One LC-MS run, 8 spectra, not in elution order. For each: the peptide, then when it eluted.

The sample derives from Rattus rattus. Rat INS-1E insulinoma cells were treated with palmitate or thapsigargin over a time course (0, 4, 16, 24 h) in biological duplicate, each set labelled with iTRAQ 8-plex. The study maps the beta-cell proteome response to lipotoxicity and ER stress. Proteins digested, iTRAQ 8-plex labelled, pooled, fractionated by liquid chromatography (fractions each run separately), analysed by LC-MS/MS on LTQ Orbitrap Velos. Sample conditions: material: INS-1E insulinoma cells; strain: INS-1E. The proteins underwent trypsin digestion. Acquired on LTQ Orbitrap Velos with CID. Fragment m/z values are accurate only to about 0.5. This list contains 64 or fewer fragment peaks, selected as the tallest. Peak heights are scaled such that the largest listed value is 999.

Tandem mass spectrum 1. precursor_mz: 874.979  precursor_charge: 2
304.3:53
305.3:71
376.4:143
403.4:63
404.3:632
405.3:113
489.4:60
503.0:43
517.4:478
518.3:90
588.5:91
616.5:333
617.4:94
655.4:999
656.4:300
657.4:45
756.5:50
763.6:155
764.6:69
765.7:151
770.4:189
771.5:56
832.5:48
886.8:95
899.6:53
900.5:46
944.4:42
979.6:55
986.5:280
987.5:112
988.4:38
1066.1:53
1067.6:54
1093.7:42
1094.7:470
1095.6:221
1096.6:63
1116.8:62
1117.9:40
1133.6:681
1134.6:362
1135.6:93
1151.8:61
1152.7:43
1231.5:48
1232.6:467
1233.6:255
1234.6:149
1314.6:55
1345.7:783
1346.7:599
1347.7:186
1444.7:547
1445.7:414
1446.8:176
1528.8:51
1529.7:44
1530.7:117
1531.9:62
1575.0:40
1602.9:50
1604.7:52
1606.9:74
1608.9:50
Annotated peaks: 655.4 [y5], 770.4 [y6 +D], 899.6 [y7 +E], 986.5 [y8 +S], 1133.6 [y9 +F], 1232.6 [y10 +V], 1345.7 [y11 +L], 404.3 [b1 +(itraq8)-V], 517.4 [b2 +L], 616.5 [b3 +V], 763.6 [b4 +F], 979.6 [b6 +SE], 1094.7 [b7 +D], 1151.8 [b8 +G], 1314.6 [b9 +Y], 1575.0 [b11 +FL], 832.5 [b5-18], 376.4 [a1], 489.4 [a2], 588.5 [a3], 405.3 [b1 isotope], 518.3 [b2 isotope], 617.4 [b3 isotope], 656.4 [y5 isotope], 764.6 [b4 isotope], 771.5 [y6 isotope], 987.5 [y8 isotope], 1095.6 [b7 isotope], 1134.6 [y9 isotope], 1152.7 [b8 isotope], 1233.6 [y10 isotope], 1346.7 [y11 isotope]
Peptide call: (itraq8)-VLVFSEDGYFLR
Certainty: secure
Eluted at 82.0 min

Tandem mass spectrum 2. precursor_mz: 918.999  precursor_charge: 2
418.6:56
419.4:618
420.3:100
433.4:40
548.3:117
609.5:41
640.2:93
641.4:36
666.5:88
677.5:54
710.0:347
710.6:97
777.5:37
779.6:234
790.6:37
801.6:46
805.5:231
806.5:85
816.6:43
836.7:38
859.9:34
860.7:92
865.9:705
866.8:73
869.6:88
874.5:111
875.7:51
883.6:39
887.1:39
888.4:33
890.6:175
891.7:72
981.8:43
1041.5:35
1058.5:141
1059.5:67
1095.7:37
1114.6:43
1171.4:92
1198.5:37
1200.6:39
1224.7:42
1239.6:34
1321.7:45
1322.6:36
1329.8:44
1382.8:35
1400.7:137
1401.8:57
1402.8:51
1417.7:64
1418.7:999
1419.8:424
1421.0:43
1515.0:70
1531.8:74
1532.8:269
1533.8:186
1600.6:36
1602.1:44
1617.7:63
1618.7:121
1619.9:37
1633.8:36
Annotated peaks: 609.5 [y3 +TGK(itraq8)], 666.5 [y4 +G], 779.6 [y5 +I], 1095.7 [y8 +NSD], 548.3 [y8(2+)], 1224.7 [y9 +E], 1321.7 [y10 +P], 1418.7 [y11 +P], 710.0 [y11(2+)], 419.4 [b1 +(itraq8)-N], 1058.5 [b7], 1329.8 [b10 +IGT], 433.4 [y1-18], 1400.7 [y11-18], 1041.5 [b7-17], 420.3 [b1 isotope], 1059.5 [b7 isotope], 1322.6 [y10 isotope], 1419.8 [y11 isotope]
Peptide call: (itraq8)-NPPENSDIGTGK(itraq8)
Certainty: secure
Eluted at 18.4 min

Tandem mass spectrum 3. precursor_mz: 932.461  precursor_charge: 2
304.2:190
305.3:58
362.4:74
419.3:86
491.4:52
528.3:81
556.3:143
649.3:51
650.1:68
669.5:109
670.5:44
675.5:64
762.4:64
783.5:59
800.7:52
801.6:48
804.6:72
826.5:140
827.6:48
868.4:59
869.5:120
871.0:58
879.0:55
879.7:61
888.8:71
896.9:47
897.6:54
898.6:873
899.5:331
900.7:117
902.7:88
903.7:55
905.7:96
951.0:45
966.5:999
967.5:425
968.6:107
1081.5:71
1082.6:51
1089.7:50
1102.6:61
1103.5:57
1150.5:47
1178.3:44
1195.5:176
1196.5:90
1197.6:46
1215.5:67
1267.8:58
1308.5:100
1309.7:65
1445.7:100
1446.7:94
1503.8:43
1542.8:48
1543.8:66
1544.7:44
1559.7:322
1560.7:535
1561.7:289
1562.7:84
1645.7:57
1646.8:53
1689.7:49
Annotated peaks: 304.2 [y2 +ER], 649.3 [y5 +TED], 762.4 [y6 +L], 966.5 [y8 +GF], 1081.5 [y9 +D], 1195.5 [y10 +N], 1308.5 [y11 +I], 362.4 [b1 +(itraq8)-G], 556.3 [b3 +GH], 669.5 [b4 +I], 783.5 [b5 +N], 898.6 [b6 +D], 1102.6 [b8 +GF], 1560.7 [b12], 1689.7 [b13 +E], 1542.8 [b12-18], 1543.8 [b12-17], 528.3 [a3], 419.3 [b2 or y3], 1445.7 [y12 or b11], 670.5 [b4 isotope], 899.5 [b6 isotope], 967.5 [y8 isotope], 1082.6 [y9 isotope], 1196.5 [y10 isotope], 1309.7 [y11 isotope], 1544.7 [b12-17 isotope], 1561.7 [b12 isotope]
Peptide call: (itraq8)-GGHINDGFLTEDER
Certainty: secure
Eluted at 48.3 min

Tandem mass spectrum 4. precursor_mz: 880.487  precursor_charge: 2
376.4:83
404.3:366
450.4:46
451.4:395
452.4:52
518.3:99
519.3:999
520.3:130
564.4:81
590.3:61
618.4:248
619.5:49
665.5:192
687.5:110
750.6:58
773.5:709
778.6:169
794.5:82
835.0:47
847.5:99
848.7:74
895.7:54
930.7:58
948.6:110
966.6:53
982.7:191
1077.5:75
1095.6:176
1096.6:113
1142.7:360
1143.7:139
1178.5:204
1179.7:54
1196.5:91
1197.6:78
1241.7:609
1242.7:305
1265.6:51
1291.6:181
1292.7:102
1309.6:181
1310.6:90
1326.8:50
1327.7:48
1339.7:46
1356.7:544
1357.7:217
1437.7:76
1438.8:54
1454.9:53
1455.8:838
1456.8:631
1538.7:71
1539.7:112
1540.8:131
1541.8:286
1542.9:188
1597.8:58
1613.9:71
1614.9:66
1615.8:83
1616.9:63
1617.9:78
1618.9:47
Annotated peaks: 451.4 [y1 +K(itraq8)], 564.4 [y2 +L], 665.5 [y3 +T], 794.5 [y4 +E], 895.7 [y5 +T], 982.7 [y6 +S], 1142.7 [y7 +C(cam)], 1241.7 [y8 +V], 1356.7 [y9 +D], 404.3 [b1 +(itraq8)-V], 519.3 [b2 +D], 618.4 [b3 +V], 778.6 [b4 +C(cam)], 966.6 [b6 +ST], 1095.6 [b7 +E], 1196.5 [b8 +T], 1309.6 [b9 +L], 1339.7 [y9-17], 847.5 [b5-18], 948.6 [b6-18], 1077.5 [b7-18], 1178.5 [b8-18], 1291.6 [b9-18], 376.4 [a1], 590.3 [a3], 750.6 [a4], 452.4 [y1 isotope], 520.3 [b2 isotope], 619.5 [b3 isotope], 1096.6 [b7 isotope], 1143.7 [y7 isotope], 1179.7 [b8-18 isotope], 1197.6 [b8 isotope], 1242.7 [y8 isotope], 1292.7 [b9-18 isotope], 1310.6 [b9 isotope], 1357.7 [y9 isotope]
Peptide call: (itraq8)-VDVC(cam)STETLK(itraq8)
Certainty: secure
Eluted at 48.7 min

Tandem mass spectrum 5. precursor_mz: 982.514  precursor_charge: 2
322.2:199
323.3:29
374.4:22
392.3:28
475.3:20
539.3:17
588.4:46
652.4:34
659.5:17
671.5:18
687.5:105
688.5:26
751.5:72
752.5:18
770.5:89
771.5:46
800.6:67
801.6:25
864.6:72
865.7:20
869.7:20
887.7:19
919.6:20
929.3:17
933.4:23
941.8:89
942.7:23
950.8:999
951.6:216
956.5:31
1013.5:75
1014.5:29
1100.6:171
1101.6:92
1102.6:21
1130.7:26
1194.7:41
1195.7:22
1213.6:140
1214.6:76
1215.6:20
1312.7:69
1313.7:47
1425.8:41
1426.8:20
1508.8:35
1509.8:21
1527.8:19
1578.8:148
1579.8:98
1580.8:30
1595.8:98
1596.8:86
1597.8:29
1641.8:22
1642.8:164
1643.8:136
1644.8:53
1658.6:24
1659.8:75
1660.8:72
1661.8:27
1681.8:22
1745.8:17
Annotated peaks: 322.2 [y2 +FR], 770.5 [y6], 956.5 [y8 +GE], 1013.5 [y9 +G], 1100.6 [y10 +S], 1213.6 [y11 +I], 1312.7 [y12 +V], 1425.8 [y13 +L], 392.3 [b1 +(itraq8)-S], 539.3 [b2 +M(ox)], 652.4 [b3 +L], 751.5 [b4 +V], 864.6 [b5 +I], 951.6 [b6 +S], 1194.7 [b9 +GGE], 1527.8 [b12 +GYI], 1642.8 [b13 +D], 771.5 [y6 isotope], 865.7 [b5 isotope], 1014.5 [y9 isotope], 1101.6 [y10 isotope], 1214.6 [y11 isotope], 1313.7 [y12 isotope], 1426.8 [y13 isotope], 1643.8 [b13 isotope]
Peptide call: (itraq8)-SM(ox)LVISGGEGYIDFR
Certainty: probable
Eluted at 70.5 min

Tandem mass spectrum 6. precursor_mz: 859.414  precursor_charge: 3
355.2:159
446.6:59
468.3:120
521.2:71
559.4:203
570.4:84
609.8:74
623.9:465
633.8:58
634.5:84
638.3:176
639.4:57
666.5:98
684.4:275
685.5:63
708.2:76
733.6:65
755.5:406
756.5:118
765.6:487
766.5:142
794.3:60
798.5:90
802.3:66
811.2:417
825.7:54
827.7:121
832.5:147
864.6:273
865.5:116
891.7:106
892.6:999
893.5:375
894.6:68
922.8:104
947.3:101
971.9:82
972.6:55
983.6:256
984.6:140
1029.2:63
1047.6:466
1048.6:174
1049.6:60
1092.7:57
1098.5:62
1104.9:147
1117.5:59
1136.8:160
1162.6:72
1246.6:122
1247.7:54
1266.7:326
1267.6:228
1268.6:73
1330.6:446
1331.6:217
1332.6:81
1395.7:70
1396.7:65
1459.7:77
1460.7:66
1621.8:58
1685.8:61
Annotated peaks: 521.2 [y4], 634.5 [y5 +L], 733.6 [y6 +V], 1047.6 [y9 +GQE], 1162.6 [y10 +D], 1330.6 [y12 +PA], 1459.7 [y13 +E], 947.3 [y17(2+)], 468.3 [b1 +(itraq8)-Y], 684.4 [b3 +SE], 755.5 [b4 +A], 892.6 [b5 +H], 1117.5 [b7 +PQ], 559.4 [b7(2+)], 1246.6 [b8 +E], 623.9 [b8(2+)], 708.2 [b10(2+) +PA], 765.6 [b11(2+) +D], 922.8 [b14(2+) +GQE], 971.9 [b15(2+) +V], 1092.7 [b17(2+) +LQ], 864.6 [a5], 685.5 [b3 isotope], 756.5 [b4 isotope], 893.5 [b5 isotope], 1048.6 [y9 isotope], 1247.7 [b8 isotope], 1331.6 [y12 isotope], 1460.7 [y13 isotope]
Peptide call: (itraq8)-YSEAHPQEPADGQEVLQAM(ox)R
Certainty: secure
Eluted at 45.0 min

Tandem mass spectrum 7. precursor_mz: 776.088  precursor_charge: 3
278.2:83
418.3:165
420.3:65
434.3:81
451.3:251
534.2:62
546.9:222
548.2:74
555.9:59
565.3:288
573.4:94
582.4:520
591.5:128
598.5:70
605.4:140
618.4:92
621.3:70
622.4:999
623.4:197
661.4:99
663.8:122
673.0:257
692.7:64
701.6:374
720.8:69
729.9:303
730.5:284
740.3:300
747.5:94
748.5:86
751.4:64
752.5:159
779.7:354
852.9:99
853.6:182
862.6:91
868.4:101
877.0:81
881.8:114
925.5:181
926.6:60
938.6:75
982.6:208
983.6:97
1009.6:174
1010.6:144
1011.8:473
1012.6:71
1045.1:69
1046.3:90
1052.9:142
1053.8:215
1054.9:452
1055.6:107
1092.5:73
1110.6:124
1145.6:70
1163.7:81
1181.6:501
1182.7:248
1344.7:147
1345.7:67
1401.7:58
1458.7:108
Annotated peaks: 451.3 [y1 +K(itraq8)], 565.3 [y2 +N], 622.4 [y3 +G], 925.5 [y6 +GVF], 982.6 [y7 +G], 1145.6 [y8 +Y], 573.4 [y8(2+)], 418.3 [b1 +(itraq8)-L], 618.4 [b3 +SI], 747.5 [b4 +E], 862.6 [b5 +D], 1009.6 [b6 +F], 1110.6 [b7 +T], 555.9 [b7(2+)], 1181.6 [b8 +A], 591.5 [b8(2+)], 1344.7 [b9 +Y], 673.0 [b9(2+)], 1401.7 [b10 +G], 701.6 [b10(2+)], 1458.7 [b11 +G], 729.9 [b11(2+)], 779.7 [b12(2+) +V], 852.9 [b13(2+) +F], 881.8 [b14(2+) +G], 938.6 [b15(2+) +N], 434.3 [y1-17], 605.4 [y3-17], 751.4 [y4-18], 752.5 [y4-17], 1092.5 [b7-18], 1163.7 [b8-18], 582.4 [b8-18(2+)], 720.8 [b11-18(2+)], 623.4 [y3 isotope], 926.6 [y6 isotope], 983.6 [y7 isotope], 1182.7 [b8 isotope], 1345.7 [b9 isotope]
Peptide call: (itraq8)-LSIEDFTAYGGVFGNK(itraq8)
Certainty: secure
Eluted at 80.5 min

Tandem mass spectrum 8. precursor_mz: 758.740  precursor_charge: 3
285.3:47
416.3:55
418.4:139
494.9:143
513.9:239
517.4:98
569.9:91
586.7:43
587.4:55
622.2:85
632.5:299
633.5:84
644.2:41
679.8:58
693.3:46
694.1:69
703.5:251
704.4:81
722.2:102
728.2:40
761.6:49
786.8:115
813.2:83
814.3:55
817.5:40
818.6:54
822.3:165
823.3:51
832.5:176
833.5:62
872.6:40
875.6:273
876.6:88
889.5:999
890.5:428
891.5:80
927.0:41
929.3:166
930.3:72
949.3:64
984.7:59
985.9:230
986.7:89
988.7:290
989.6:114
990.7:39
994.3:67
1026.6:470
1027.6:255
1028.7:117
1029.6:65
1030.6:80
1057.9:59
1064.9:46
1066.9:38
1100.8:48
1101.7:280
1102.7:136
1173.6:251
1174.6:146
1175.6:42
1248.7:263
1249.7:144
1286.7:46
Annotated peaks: 416.3 [y3 +QLR], 703.5 [y6 +ASE], 832.5 [y7 +E], 889.5 [y8 +G], 1026.6 [y9 +H], 513.9 [y9(2+)], 1173.6 [y10 +F], 587.4 [y10(2+)], 1286.7 [y11 +L], 644.2 [y11(2+)], 929.3 [y16(2+)], 418.4 [b1 +(itraq8)-L], 517.4 [b2 +V], 761.6 [b4 +DE], 875.6 [b5 +N], 988.7 [b6 +L], 494.9 [b6(2+)], 1101.7 [b7 +L], 1248.7 [b8 +F], 722.2 [b10(2+) +HG], 786.8 [b11(2+) +E], 994.3 [b15(2+)], 872.6 [y8-17], 632.5 [y5 or b3], 813.2 [b12-18(2+) or y14-18(2+)], 822.3 [b12(2+) or y14(2+)], 704.4 [y6 isotope], 833.5 [y7 isotope], 876.6 [b5 isotope], 890.5 [y8 isotope], 989.6 [b6 isotope], 1027.6 [y9 isotope], 1102.7 [b7 isotope], 1174.6 [y10 isotope], 1249.7 [b8 isotope]
Peptide call: (itraq8)-LVDENLLFHGEASEQLR
Certainty: secure
Eluted at 69.8 min